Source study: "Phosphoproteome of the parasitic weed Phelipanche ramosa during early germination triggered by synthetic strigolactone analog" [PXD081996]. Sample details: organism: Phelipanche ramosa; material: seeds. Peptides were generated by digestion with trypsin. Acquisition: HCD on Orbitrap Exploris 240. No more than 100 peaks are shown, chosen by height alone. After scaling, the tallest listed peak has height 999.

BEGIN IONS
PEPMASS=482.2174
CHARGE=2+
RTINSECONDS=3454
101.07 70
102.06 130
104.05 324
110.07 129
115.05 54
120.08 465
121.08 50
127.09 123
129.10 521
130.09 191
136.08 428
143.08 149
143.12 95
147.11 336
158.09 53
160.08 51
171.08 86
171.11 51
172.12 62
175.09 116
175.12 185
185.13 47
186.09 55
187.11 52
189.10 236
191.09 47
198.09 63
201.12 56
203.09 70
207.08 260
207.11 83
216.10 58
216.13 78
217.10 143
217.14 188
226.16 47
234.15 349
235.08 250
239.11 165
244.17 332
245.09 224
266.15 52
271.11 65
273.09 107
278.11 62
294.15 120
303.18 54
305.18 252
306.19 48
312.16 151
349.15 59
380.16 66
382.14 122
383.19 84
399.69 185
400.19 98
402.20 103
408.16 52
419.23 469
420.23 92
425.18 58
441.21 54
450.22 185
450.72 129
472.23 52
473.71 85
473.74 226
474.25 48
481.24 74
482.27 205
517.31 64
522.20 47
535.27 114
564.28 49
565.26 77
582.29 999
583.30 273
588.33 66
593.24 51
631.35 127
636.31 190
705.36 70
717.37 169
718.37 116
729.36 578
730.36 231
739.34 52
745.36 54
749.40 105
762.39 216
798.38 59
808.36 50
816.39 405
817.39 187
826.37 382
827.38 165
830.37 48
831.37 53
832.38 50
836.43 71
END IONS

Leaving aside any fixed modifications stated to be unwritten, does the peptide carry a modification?
Yes, modified as follows: oxidation on M1.

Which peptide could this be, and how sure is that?
M[+15.9949]SFYNASK
Chance of being right: 99%

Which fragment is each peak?
y1 (147.11), y2 (234.15), y3 (305.18), y4 (419.23), y5 (582.29), y6 (729.36), y7 (816.39), b2 (235.08), b3 (382.14), y1-18 (129.10), y1-17 (130.09), y2-18 (216.13), y4-17 (402.20), y5-18 (564.28), y5-17 (565.26), y7-18 (798.38), y7-18^2 (399.69), b2-64 (171.08), a2 (207.08), parent-64^2 (450.22), parent-17^2 (473.71), int NA-28 (158.09), int NA (186.09), int YN (278.11), int YNA (349.15), int FYN (425.18), immonium M (104.05), immonium F (120.08), immonium Y (136.08), immonium F 13C (121.08), y3 13C (306.19), y7-18^2 13C (400.19), y4 13C (420.23), parent-64^2 13C (450.72), y5 13C (583.30), y6 13C (730.36), y7 13C (817.39)

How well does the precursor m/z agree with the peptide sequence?
Error +3.6 ppm vs. calculated m/z 482.2157.

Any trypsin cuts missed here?
Zero.